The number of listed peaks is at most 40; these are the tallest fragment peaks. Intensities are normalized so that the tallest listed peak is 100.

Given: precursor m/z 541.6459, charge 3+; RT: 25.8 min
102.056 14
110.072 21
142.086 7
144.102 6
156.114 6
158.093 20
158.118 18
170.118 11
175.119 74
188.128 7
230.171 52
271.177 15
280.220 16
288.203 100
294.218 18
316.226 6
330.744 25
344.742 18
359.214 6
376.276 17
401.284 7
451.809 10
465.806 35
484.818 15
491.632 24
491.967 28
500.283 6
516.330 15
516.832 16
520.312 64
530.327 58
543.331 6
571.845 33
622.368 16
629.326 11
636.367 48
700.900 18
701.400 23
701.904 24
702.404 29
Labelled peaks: 288.203 y2, 175.119 y1, 520.312 p-CH4SO^3, 530.327 b5^2, 230.171 intact tag, 465.806 b4^2, 158.093 y1-NH3, 344.742 b2^2, 294.218 b1^2, 271.177 y2-NH3, 102.056 immonium E, 629.326 y5-CH4SO, 401.284 b3^2, 500.283 y4-CH4SO
Plausible peptides:
1) [TMT6plex]-K[TMT6plex]TLEEM[Oxidation]ELR: firm
Modifications: a TMT 6/10/11-plex tag on the N-terminus, a TMT 6/10/11-plex tag on K1 and oxidation on M6
Backbone bonds with an ion: 7 of 8
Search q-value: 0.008
Neutral mass: 1621.916 Da
Order not fixed by the main ion series: M6-E7

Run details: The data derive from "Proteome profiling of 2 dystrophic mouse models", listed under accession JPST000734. The sample was obtained from Mus musculus. Cleaved with trypsin. The instrument was Q Exactive, and the fragmentation method was HCD.